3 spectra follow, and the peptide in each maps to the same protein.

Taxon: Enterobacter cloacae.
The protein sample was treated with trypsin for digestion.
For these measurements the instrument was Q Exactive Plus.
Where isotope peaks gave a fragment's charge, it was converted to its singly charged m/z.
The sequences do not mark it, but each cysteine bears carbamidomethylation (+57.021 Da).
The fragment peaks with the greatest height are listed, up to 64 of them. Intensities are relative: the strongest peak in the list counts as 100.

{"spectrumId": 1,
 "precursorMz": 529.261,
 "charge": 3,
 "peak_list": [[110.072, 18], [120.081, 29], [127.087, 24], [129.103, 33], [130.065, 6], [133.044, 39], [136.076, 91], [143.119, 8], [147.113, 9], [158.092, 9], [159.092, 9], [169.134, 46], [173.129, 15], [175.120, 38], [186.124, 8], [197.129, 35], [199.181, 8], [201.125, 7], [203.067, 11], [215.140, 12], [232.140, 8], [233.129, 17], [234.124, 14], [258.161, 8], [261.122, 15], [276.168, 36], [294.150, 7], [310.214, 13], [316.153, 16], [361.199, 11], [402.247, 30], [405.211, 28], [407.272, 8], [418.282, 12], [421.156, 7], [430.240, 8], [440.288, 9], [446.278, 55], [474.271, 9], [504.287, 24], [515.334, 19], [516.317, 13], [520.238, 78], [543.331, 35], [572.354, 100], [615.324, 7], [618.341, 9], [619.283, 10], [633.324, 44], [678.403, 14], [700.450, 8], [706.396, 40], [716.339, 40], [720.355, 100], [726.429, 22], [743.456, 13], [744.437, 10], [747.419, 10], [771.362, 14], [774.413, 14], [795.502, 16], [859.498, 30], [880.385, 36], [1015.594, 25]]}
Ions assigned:
y(1)+	175.120
y(3)+	405.211
y(4)+	520.238
y(5)+	633.324
y(6)+	720.355
y(7)+	880.385
b(4)+	446.278
b(5)+	543.331
b(6)+	706.396
y(1)-NH3+	158.092
b(2)-H2O+	258.161
a(4)+	418.282
a(5)+	515.334
a(6)+	678.403
internal SI-CO	173.129
internal SI	201.125
internal SID	316.153
internal PYC	421.156
F immonium	120.081
C(cam) immonium	133.044
Y immonium	136.076
Potential peptides: {"KFGIPYCSIDETR": "99%"}

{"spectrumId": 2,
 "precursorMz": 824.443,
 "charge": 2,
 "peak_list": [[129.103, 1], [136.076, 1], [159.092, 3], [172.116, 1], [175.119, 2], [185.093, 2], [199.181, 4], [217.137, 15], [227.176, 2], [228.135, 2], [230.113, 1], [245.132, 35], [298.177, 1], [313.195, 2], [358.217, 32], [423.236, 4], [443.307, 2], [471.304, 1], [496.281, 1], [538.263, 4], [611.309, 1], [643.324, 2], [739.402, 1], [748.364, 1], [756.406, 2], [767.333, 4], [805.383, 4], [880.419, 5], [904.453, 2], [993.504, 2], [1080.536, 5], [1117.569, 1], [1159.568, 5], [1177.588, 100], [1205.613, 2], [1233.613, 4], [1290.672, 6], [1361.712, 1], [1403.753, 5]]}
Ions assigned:
y(1)+	175.119
y(3)+	423.236
y(4)+	538.263
y(6)+	767.333
y(7)+	880.419
y(8)+	993.504
y(9)+	1080.536
y(10)+	1177.588
y(11)+	1290.672
y(12)+	1403.753
b(2)+	245.132
b(3)+	358.217
b(4)+	471.304
y(10)-H2O+	1159.568
a(2)+	217.137
a(4)+	443.307
internal PS	185.093
internal IL-CO	199.181
internal IL	227.176
internal IN	228.135
internal IPS	298.177
Potential peptides: {"MILIPSLINDDFTR": "99%"}

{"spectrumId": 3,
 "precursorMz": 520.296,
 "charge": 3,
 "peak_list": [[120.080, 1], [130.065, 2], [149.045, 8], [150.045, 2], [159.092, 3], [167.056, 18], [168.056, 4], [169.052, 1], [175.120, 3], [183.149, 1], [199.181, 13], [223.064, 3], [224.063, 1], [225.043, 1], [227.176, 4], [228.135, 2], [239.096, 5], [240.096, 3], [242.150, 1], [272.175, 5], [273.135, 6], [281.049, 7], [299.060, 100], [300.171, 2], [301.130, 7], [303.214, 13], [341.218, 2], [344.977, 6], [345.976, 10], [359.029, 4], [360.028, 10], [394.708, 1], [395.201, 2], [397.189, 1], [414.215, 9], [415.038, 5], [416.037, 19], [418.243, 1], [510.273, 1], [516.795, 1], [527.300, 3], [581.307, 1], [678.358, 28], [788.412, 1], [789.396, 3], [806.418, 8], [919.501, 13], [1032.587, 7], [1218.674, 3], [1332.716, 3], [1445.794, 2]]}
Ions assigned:
y(1)+	175.120
y(2)+	303.214
y(3)+	418.243
y(4)+	581.307
y(5)+	678.358
y(6)+	806.418
y(7)+	919.501
y(8)+	1032.587
y(8)++	516.795
y(9)+	1218.674
y(10)+	1332.716
y(11)+	1445.794
b(2)+	227.176
b(3)+	341.218
b(4)+	527.300
y(6)-H2O+	788.412
y(6)-NH3+	789.396
y(6)-H2O++	394.708
y(6)-NH3++	395.201
b(4)-NH3+	510.273
a(2)+	199.181
internal LNW	414.215
W immonium	159.092
Potential peptides: {"ILNWLLQPYDKR": "99%"}

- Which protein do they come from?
  DEAD/DEAH box helicase family protein (HWQ14_10605, A0A7H8UE78).

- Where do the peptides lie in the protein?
  KFGIPYCSIDETR (104-116), MILIPSLINDDFTR (325-338), ILNWLLQPYDKR (341-352).

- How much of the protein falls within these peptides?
  Residue count: 39 covered of 844 total (5%).